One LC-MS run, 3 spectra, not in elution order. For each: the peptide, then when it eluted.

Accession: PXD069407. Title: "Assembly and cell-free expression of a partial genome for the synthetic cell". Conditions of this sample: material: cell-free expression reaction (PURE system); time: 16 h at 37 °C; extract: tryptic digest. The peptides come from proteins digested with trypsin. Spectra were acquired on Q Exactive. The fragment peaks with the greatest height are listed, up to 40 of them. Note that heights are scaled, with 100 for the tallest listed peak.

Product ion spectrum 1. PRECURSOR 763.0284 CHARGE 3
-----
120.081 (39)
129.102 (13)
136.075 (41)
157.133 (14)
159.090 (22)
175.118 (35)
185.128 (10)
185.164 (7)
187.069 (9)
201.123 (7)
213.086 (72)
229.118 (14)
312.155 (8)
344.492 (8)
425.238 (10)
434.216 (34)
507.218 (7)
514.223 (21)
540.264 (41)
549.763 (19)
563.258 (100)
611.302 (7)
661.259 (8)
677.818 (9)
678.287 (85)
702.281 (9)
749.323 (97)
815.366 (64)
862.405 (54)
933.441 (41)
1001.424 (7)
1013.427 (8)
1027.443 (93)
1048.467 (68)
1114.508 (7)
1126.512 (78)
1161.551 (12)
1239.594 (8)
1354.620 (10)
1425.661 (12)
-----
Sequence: WDRDELPDVIDALAN[+0.9840]EMQR 99%
Peaks accounted for: {"internal-AL-CO": 157.133, "immonium W": 159.090, "y1": 175.118, "internal-AL": 185.128, "internal-DA": 187.069, "internal-ID-CO": 201.123, "internal-PD": 213.086, "internal-ID": 229.118, "internal-PDV": 312.155, "internal-LPDV": 425.238, "y3": 434.216, "b8(2+)": 514.223, "internal-PDVID": 540.264, "y4": 563.258, "b10-H2O(2+)": 611.302, "y5-NH3": 661.259, "b11(2+)": 677.818, "y5": 678.287, "b5": 702.281, "y6": 749.323, "b6": 815.366, "y7": 862.405, "y8": 933.441, "b8": 1027.443, "y9": 1048.467, "b9": 1126.512, "y10": 1161.551, "b10": 1239.594, "b11": 1354.620, "b12": 1425.661}
RT (min): 105.8

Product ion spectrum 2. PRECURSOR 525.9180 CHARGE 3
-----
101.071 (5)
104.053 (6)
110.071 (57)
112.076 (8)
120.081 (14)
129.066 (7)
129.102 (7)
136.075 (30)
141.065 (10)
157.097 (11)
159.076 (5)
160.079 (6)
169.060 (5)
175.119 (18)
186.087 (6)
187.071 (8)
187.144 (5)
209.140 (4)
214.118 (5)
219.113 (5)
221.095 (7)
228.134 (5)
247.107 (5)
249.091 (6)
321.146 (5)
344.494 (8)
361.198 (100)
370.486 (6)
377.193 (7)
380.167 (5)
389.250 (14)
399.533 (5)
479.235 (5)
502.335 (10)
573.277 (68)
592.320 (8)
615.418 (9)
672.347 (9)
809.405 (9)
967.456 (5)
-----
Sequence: M[+15.9949]TYLNQHVPDWR 99%
Peaks accounted for: {"immonium Q": 101.071, "immonium M": 104.053, "immonium H": 110.071, "immonium Y": 136.075, "y1": 175.119, "a2": 221.095, "internal-LN": 228.134, "b2": 249.091, "y2": 361.198, "internal-NQH": 380.167, "internal-NQHV": 479.235, "y4": 573.277, "y5": 672.347, "y6": 809.405}
RT (min): 78.5

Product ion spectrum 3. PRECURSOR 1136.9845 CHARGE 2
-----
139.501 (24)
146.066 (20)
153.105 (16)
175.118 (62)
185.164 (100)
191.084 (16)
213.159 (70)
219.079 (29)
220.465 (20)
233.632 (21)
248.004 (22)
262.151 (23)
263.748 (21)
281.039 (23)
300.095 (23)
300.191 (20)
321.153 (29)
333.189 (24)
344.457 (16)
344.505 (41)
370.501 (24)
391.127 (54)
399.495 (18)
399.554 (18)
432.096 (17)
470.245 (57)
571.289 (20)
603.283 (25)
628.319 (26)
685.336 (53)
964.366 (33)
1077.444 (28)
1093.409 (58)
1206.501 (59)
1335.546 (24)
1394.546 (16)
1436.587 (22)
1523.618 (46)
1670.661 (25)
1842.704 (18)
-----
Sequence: VLSMGDFSTELC[+305.0682]GGTHASR 90%
Peaks accounted for: {"y1": 175.118, "a2": 185.164, "internal-SM-CO": 191.084, "b2": 213.159, "internal-SM": 219.079, "y2": 262.151, "b3": 300.191, "y3": 333.189, "internal-SMGD": 391.127, "y4": 470.245, "y5": 571.289, "b6": 603.283, "y6": 628.319, "y7": 685.336, "y8": 1093.409, "y9": 1206.501, "y10": 1335.546, "y11": 1436.587, "y12": 1523.618, "y13": 1670.661, "y15": 1842.704}
RT (min): 93.3